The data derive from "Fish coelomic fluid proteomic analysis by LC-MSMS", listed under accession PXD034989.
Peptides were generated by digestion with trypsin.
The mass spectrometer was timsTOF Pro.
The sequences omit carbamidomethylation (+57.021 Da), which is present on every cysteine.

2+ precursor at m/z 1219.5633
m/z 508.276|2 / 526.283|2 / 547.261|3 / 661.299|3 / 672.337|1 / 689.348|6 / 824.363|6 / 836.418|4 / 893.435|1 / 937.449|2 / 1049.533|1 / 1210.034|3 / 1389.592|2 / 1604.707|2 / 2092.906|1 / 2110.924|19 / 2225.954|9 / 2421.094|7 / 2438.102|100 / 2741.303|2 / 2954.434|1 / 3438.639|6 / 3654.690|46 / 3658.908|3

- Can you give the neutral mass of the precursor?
  The neutral mass is 2437.112 Da, from (m/z − 1.00728) × 2.

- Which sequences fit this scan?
  VLDPTYFGGVCEYIYNGEWR, very strong, 99%

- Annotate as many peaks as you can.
  547.261 y4+; 661.299 y5+; 824.363 y6+; 937.449 y7+; 1389.592 y10+; 2110.924 y17+; 2225.954 y18+; 526.283 b5+; 689.348 b6+; 836.418 b7+; 893.435 b8+; 1049.533 b10+; 2092.906 y17-H2O+; 508.276 b5-H2O+; 2438.102 parent+